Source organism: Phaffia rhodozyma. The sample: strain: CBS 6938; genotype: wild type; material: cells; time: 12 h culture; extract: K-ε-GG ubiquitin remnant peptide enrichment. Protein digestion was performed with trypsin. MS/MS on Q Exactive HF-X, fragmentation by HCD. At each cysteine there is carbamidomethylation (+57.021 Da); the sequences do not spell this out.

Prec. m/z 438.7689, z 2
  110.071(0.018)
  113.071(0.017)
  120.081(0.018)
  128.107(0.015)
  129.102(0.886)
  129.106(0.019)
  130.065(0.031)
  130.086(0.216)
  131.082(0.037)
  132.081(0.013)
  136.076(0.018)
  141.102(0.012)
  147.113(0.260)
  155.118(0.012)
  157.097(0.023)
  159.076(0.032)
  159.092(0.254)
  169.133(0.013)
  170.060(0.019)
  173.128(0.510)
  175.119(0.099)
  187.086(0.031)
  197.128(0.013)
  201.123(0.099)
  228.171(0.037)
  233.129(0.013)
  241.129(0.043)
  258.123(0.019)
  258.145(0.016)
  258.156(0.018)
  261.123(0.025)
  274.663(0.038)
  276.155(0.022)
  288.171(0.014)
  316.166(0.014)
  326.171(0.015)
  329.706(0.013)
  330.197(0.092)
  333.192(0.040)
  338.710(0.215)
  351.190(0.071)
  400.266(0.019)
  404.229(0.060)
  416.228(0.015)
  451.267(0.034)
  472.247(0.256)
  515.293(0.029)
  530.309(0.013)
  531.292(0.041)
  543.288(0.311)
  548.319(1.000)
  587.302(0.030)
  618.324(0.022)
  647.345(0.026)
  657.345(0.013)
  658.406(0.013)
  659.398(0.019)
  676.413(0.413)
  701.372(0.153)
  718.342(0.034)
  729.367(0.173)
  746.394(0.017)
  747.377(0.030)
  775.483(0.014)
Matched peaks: 175.119 = y1 +R; 451.267 = y3 +YL; 548.319 = y4 +P; 274.663 = y4++; 676.413 = y5 +K; 338.710 = y5++; 775.483 = y6 +V; 201.123 = b2 +TV; 530.309 = y4-H2O; 531.292 = y4-NH3; 330.197 = y5-NH3++; 173.128 = a2; 228.171 = int(VK); 233.129 = int(PY-CO); 261.123 = int(PY); 136.076 = immonium Y
Top candidate: TVKPYLR (prob. 98%)
Elemental formula: C41H69N11O10 | Monoisotopic mass: 875.5229 Da | Intensity explained: 44% | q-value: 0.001 | Protein match: Cysteine peroxiredoxin (A0A0F7SJU4) | Protein positions: 205-211 | Observed mass: 875.523 Da | Residues whose order the peaks leave open: Y5-L6